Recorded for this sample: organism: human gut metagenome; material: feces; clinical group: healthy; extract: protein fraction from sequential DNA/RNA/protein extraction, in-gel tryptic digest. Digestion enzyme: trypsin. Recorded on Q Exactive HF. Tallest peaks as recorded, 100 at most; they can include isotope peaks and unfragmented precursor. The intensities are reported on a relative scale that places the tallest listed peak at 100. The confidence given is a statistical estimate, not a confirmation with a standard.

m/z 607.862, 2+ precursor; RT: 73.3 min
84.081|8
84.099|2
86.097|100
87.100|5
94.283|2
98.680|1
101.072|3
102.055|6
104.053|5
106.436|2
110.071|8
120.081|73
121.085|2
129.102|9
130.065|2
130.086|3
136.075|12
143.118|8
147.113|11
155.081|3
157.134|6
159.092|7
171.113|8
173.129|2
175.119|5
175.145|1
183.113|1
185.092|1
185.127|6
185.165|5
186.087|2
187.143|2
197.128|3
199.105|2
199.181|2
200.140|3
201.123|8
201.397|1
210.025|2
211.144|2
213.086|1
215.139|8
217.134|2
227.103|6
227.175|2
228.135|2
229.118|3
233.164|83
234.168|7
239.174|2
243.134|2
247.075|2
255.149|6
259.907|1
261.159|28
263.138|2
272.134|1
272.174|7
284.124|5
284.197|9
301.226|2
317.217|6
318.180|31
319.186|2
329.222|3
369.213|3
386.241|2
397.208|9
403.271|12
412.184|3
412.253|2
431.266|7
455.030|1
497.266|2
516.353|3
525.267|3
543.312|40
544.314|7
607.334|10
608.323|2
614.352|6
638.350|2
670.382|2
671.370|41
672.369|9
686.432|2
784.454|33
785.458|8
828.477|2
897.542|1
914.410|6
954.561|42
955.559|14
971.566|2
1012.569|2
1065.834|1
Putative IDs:
- FIGLLGAPEGIK	confident
Modifications: none; Formula: C58H95N13O15; Explained intensity: 77%; Order not fixed by the main ion series: F1-I2, P8-E9, G10-I11
Annotation:
86.097 imm L/I
233.164 a2
120.081 imm F
954.561 y10
671.370 y7
543.312 y5
784.454 y8
318.180 b3
261.159 b2
955.559 y10 13C
403.271 a4
147.113 y1
672.369 y7 13C
129.102 y1-H2O
284.197 IGL internal
397.208 PEGI internal
143.118 IG-CO internal
84.081 imm K-NH3
785.458 y8 13C
171.113 IG internal
431.266 b4
234.168 a2 13C
544.314 y5 13C
102.055 imm E
317.217 y3
614.352 y6
227.103 PE internal
87.100 imm L/I 13C
284.124 PEG internal
130.086 y1-NH3
121.085 imm F 13C
199.181 LL-CO internal
227.175 LL internal
319.186 b3 13C
897.542 y9